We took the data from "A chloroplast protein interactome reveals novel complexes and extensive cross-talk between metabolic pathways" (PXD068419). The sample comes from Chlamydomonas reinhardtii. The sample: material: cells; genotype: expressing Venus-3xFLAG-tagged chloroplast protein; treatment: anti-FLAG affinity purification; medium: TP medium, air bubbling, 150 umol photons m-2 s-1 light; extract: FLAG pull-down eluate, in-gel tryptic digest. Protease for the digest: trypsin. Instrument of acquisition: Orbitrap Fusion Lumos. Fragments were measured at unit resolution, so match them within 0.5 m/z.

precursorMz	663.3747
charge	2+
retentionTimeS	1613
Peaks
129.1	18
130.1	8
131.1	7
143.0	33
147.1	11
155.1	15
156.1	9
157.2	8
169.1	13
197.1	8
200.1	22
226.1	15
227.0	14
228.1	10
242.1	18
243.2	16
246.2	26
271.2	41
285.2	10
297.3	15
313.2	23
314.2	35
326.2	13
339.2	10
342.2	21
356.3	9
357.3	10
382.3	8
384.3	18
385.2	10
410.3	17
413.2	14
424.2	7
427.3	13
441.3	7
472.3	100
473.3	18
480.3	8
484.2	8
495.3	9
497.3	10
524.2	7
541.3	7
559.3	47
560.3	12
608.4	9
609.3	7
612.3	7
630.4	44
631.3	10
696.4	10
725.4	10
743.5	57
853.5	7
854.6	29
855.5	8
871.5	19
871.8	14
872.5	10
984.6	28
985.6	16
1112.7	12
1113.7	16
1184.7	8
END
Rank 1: AAAGALQLASPEVK
Confidence: 99%
Theoretical neutral mass: 1324.7351 Da; Share of listed intensity explained: 60%; Source protein: Uncharacterized protein (CHLRE_14g613850v5, A0A2K3CXH7); Position in protein: 494-507; Organism: Chlamydomonas reinhardtii; Precursor neutral mass: 1324.735 Da; Stretches of unproven order: P11-E12
What each peak is:
mz,ion
129.1,y_1-H2O
143.0,b_2
147.1,y_1
197.1,b_3-NH3
246.2,y_2
271.2,b_4
314.2,a_5
342.2,b_5
357.3,y_3-H2O
427.3,a_6
472.3,y_4
473.3,y_4 iso1
541.3,y_5-H2O
559.3,y_5
560.3,y_5 iso1
612.3,y_6-H2O
630.4,y_6
631.3,y_6 iso1
696.4,b_8
743.5,y_7
853.5,y_8-H2O
854.6,b_10
855.5,b_10 iso1
871.5,y_8
984.6,y_9
985.6,y_9 iso1
1112.7,y_11